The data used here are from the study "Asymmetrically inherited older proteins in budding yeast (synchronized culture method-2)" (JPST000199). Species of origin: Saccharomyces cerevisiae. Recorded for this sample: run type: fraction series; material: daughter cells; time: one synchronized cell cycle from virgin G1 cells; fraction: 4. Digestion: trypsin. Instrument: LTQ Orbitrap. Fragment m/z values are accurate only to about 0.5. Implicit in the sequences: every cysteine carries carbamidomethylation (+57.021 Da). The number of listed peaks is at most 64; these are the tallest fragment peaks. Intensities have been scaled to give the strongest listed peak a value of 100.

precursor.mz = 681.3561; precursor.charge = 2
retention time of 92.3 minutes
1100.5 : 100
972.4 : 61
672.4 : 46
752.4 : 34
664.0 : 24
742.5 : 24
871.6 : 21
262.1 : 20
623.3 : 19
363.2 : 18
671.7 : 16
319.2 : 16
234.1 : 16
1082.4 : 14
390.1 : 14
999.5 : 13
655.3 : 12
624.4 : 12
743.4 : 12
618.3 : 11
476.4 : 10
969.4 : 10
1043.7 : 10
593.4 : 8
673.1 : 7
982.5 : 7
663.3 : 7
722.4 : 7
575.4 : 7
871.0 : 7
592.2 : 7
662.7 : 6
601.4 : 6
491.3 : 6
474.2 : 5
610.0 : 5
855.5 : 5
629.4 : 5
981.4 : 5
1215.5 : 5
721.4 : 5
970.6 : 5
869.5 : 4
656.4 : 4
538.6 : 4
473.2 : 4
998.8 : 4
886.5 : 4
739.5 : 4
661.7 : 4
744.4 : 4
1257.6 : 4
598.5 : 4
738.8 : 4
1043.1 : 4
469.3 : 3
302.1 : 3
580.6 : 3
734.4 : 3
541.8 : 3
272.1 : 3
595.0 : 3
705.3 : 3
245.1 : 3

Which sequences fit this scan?
NFGATLEFITDK[+6.0201] (confident)

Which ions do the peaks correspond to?
234.1: a2
245.1: b2-NH3
262.1: b2
302.1: b3-NH3
319.2: b3
390.1: b4
473.2: b5-H2O
474.2: b5-NH3
491.3: b5
629.4: y5
672.4: precursor-H2O 2+
705.3: a7
871.6: y7
972.4: y8
1043.7: y9
1100.5: y10